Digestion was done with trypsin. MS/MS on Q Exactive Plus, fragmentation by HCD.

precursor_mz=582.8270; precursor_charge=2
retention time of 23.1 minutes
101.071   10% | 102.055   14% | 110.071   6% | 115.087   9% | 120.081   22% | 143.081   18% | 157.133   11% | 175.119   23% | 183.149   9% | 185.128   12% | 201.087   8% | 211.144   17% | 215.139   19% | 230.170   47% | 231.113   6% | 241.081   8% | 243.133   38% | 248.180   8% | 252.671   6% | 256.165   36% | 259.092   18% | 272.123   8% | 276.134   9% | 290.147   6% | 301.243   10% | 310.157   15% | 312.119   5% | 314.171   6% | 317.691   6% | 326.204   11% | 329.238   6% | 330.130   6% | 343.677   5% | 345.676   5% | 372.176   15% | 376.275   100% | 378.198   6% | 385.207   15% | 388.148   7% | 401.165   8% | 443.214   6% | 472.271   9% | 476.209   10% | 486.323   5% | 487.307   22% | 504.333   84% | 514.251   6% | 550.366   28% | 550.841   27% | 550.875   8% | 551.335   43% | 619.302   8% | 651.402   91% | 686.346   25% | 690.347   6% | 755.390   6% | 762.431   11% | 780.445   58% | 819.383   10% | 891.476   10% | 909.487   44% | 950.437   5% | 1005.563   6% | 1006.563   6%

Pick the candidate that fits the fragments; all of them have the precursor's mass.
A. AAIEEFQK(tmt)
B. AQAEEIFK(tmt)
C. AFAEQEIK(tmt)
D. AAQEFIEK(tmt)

Answer: A
Matched b and y ions stand at 9 for A, 1 for B, 2 for C and 2 for D.

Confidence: 0.99
Assignments: 376.275 y1; 651.402 y3; 504.333 y2; 780.445 y4; 230.170 intact tag; 909.487 y5; 243.133 internal-IE; 256.165 b3; 487.307 y2-NH3; 120.081 imm. F; 215.139 internal-IE-CO; 259.092 internal-EE; 143.081 b2; 372.176 internal-IEE; 385.207 b4; 102.055 imm. E; 185.128 internal-AI; 762.431 y4-H2O; 157.133 internal-AI-CO; 101.071 imm. Q; 891.476 y5-H2O; 276.134 internal-FQ; 115.087 a2; 241.081 internal-EE-H2O; 314.171 internal-AIE; 514.251 b5; 443.214 internal-AIEE; 486.323 y2-H2O